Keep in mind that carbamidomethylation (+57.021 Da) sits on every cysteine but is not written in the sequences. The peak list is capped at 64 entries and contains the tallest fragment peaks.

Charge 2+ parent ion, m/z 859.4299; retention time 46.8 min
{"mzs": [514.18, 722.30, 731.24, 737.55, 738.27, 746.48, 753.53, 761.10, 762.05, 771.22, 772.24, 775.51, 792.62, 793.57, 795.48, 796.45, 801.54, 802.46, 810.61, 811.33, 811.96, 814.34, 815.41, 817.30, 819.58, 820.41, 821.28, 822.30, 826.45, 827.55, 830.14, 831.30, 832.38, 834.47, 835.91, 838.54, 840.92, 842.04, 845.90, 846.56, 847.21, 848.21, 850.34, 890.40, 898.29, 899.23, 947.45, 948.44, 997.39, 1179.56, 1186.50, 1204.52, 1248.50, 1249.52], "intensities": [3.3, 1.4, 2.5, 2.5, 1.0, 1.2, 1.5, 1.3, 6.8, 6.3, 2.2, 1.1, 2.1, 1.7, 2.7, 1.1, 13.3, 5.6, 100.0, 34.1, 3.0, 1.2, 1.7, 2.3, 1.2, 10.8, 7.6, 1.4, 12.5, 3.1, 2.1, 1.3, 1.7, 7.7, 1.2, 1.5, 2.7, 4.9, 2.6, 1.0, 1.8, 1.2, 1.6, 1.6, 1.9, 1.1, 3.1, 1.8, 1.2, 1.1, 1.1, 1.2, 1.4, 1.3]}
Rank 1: RLEDEQPPTLS[Phospho]PKK 0.98
Precursor mass error: +0.3 ppm
Share of listed intensity explained: 40%
Bond coverage: 2 of 13
Organism: Mus musculus
Peak identities:
| m/z | ion |
|---|---|
| 514.18 | b(4) |
| 771.22 | b(6) |
| 737.55 | b(13)-H3PO4 2+ |
| 810.61 | precursor-H3PO4 2+ |
| 772.24 | b(6) iso1 |

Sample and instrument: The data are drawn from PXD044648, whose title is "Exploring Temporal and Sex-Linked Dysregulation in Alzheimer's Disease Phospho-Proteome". The origin of the sample is Mus musculus. Hippocampus lysed in 2% SDS with protease/phosphatase inhibitors, FASP digestion with LysC/trypsin, C18 desalting, TiO2 phosphopeptide enrichment; 300 ng injected, randomized; NanoAcquity UPLC with Orbitrap Elite LC-MS/MS. Recorded for this sample: material: hippocampus; time: 9 months of age; extract: TiO2-enriched phosphopeptides. The digest was prepared with trypsin. Instrument used: LTQ Orbitrap Elite. Fragmentation used: CID. Expect fragment mass errors of up to 0.5 m/z.